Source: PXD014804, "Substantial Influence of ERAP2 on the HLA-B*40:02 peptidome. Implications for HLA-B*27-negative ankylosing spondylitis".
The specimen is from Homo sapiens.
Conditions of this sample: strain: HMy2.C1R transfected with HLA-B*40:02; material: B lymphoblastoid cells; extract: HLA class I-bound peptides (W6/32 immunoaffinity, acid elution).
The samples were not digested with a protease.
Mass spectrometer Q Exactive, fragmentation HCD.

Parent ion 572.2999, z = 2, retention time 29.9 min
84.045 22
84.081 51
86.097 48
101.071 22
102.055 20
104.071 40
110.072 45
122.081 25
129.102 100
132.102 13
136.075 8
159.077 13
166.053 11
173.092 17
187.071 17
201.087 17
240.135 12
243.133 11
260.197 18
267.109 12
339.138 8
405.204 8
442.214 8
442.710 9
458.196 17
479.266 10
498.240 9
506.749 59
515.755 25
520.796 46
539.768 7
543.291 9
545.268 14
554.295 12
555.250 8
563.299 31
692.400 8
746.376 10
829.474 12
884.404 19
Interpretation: GEQHRFEKL
Confidence: 98%
Also possible: none in contention
Mods: none | Molecular formula: C50H78N16O15 | Mass error: +1.7 ppm | Intensity explained: 50% | Cleavages seen: 5 of 8 | Protein match: Formin-like protein 1 (FMNL1, O95466) | Location: 301-309
Peak annotations: {"84.045": "imm(E-H2O)", "84.081": "imm(K-NH3)", "86.097": "imm(L/I)", "101.071": "imm(Q)", "102.055": "imm(E)", "110.072": "imm(H)", "132.102": "y1", "159.077": "a2", "187.071": "b2", "260.197": "y2", "442.710": "b7²⁺", "479.266": "y7²⁺", "498.240": "b8-NH3²⁺", "506.749": "b8²⁺", "563.299": "prec-H2O²⁺", "692.400": "y5", "829.474": "y6", "884.404": "b7"}